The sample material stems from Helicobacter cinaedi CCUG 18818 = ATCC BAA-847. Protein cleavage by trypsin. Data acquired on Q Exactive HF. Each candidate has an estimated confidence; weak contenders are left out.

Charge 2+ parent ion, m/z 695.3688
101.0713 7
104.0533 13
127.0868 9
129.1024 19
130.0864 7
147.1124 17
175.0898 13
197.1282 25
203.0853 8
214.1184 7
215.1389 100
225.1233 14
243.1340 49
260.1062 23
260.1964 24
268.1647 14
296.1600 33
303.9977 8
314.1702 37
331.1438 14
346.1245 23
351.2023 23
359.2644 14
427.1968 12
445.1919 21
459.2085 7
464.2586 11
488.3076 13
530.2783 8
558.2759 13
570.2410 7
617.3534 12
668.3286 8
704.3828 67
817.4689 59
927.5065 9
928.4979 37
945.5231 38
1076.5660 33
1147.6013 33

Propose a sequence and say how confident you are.
1) ELAMQISEEVLK | confident

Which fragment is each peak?
101.0713 imm Q, 104.0533 imm M, 129.1024 y1-H2O, 130.0864 y1-NH3, 147.1124 y1, 175.0898 int. AM-CO, 203.0853 int. AM, 215.1389 a2, 225.1233 b2-H2O, 243.1340 b2, 260.1062 int. MQ, 260.1964 y2, 296.1600 b3-H2O, 314.1702 b3, 331.1438 int. AMQ, 346.1245 int. SEE, 359.2644 y3, 427.1968 b4-H2O, 445.1919 int. SEEV, 459.2085 int. ISEE, 464.2586 y8-H2O++, 488.3076 y4, 530.2783 y9-NH3++, 617.3534 y5, 704.3828 y6, 817.4689 y7, 927.5065 y8-H2O, 928.4979 y8-NH3, 945.5231 y8, 1076.5660 y9, 1147.6013 y10

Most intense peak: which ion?
The annotation at m/z 215.1389 is a2, which stands for the first 2 residues (EL), charge 1+, minus CO.

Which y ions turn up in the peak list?
y1, y2, y3, y4, y5, y6, y7, y8, y9 and y10.

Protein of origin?
ATP-dependent RNA helicase (deaD, A0AAI8QGY4), residues 96 to 107.